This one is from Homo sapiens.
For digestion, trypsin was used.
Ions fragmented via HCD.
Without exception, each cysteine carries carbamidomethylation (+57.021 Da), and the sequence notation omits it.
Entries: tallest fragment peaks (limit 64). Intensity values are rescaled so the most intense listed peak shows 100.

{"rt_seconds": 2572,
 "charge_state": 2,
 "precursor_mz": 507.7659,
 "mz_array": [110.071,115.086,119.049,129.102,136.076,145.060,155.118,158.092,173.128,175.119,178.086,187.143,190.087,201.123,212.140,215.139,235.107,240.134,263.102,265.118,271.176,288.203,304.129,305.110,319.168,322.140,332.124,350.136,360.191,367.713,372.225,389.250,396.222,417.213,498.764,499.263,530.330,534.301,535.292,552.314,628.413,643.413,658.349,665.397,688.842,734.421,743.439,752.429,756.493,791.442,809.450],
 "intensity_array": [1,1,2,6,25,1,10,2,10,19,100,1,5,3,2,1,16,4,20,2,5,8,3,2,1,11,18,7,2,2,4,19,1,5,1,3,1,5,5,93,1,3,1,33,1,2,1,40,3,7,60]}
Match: [Acetyl]-YGSIYTLR
Assignment confidence: very strong
Mods: acetylation on the N-terminus | Monoisotopic mass: 1013.5182 Da | Share of listed intensity explained: 90% | Protein's organism: Homo sapiens | Observed mass: 1013.517 Da
Ions assigned: {"imm. Y": 136.076, "internal GS": 145.060, "y1-NH3": 158.092, "internal SI-CO": 173.128, "y1": 175.119, "a1": 178.086, "internal TL-CO": 187.143, "internal SI": 201.123, "internal TL": 215.139, "a2": 235.107, "b2": 263.102, "internal YT": 265.118, "y2-NH3": 271.176, "y2": 288.203, "a3": 322.140, "b3-H2O": 332.124, "b3": 350.136, "y6-H2O++": 367.713, "y3-NH3": 372.225, "y3": 389.250, "y7-H2O++": 396.222, "prec-H2O++": 498.764, "y4-H2O": 534.301, "y4-NH3": 535.292, "y4": 552.314, "y5": 665.397, "y6-H2O": 734.421, "y6": 752.429, "y7-H2O": 791.442, "y7": 809.450}